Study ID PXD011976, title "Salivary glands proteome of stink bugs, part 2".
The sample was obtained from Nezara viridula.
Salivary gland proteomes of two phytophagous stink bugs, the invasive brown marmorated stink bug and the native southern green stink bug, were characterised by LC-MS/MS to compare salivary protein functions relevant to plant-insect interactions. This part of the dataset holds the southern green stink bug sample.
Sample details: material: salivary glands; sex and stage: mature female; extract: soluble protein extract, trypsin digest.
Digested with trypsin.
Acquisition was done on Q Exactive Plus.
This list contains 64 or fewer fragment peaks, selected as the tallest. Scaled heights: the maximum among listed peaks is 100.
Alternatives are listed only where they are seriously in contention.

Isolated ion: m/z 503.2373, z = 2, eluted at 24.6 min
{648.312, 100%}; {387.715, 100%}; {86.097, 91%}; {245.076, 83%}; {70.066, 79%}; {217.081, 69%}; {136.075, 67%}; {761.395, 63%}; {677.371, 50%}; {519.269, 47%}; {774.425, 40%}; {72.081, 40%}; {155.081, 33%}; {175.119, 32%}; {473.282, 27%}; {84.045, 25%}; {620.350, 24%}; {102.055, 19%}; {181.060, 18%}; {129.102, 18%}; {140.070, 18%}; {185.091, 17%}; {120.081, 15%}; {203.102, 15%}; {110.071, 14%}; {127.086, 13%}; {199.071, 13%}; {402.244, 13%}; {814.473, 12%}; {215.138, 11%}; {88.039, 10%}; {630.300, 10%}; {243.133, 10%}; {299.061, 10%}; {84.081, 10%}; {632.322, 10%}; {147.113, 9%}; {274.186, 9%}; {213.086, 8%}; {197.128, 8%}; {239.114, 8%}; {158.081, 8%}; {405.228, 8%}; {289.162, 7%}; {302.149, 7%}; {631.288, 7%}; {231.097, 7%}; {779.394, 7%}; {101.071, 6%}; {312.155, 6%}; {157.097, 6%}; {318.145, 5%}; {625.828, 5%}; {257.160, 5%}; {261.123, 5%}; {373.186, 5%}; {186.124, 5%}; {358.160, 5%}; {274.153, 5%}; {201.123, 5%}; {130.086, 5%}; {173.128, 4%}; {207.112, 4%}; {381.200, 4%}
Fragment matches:
  175.119 y1
  274.186 y2
  405.228 y3
  519.269 y4
  648.312 y5
  761.395 y6
  381.200 y6(2+)
  245.076 b2
  358.160 b3
  257.160 y2-NH3
  630.300 y5-H2O
  631.288 y5-NH3
  88.039 a1
  217.081 a2
  215.138 internal EI-CO
  243.133 internal EI
  72.081 imm. V
  84.045 imm. E-H2O
  86.097 imm. L/I
  102.055 imm. E
Match: DEIENMVR
How sure: 99%
Mods: none
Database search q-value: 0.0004
Source protein: Heat shock 70 kDa protein cognate 5 (NEZAVI_LOCUS8019, A0A9P0MPP5)
Measured neutral mass: 1004.460 Da
Residues whose order the peaks leave open: D1-E2